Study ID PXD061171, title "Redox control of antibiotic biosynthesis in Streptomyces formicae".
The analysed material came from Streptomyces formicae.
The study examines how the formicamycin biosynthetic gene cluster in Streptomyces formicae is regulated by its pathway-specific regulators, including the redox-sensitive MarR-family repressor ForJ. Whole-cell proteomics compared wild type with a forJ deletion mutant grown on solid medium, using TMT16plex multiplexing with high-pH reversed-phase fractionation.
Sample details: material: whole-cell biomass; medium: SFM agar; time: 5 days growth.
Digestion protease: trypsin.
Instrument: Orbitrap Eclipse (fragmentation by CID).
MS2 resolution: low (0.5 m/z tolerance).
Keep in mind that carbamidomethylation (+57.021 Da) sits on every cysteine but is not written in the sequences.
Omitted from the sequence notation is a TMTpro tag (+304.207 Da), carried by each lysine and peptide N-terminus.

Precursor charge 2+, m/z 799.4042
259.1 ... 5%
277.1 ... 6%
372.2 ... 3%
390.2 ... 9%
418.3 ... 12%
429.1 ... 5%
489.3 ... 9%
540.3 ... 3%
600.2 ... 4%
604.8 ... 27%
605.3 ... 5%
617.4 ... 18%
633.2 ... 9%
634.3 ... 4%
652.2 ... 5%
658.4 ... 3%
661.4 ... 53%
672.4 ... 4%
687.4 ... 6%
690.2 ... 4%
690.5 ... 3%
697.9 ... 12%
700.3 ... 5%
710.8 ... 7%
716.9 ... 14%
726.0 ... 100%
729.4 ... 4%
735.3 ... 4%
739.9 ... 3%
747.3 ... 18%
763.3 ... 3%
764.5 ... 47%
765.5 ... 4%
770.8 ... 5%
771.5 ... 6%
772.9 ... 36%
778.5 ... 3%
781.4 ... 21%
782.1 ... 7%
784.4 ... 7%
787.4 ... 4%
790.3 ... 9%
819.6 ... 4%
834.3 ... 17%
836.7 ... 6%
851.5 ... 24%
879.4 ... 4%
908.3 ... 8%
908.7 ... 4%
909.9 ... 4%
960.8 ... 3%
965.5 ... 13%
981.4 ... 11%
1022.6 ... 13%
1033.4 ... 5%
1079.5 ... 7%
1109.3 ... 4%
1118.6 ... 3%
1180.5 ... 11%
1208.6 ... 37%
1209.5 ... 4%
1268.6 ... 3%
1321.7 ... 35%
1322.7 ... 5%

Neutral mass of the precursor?
1596.794 Da; that is (m/z − 1.00728) times 2.

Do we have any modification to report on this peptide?
No, nothing to report.

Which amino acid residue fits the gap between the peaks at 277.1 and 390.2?
The gap is 113.1, which matches leucine or isoleucine (L/I), residue mass 113.1.

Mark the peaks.
277.1 y2 +EE; 390.2 y3 +L; 633.2 y6 +GGE; 747.3 y8 +GG; 834.3 y9 +S; 981.4 y10 +F; 1180.5 y12 +AQ; 418.3 b1 +L; 489.3 b2 +A; 617.4 b3 +Q; 764.5 b4 +F; 851.5 b5 +S; 965.5 b7 +GG; 1022.6 b8 +G; 1079.5 b9 +G; 1208.6 b10 +E; 1321.7 b11 +L; 259.1 y2-H2O; 372.2 y3-H2O; 729.4 y8-H2O; 790.3 parent-H2O++; 634.3 y6 iso1; 765.5 b4 iso1; 1209.5 b10 iso1; 1322.7 b11 iso1

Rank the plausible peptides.
LAQFSGGGGELEE (confident, 99%)

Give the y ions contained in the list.
y2, y3, y6, y8, y9, y10 and y12.

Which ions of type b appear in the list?
b1, b2, b3, b4, b5, b7, b8, b9, b10 and b11.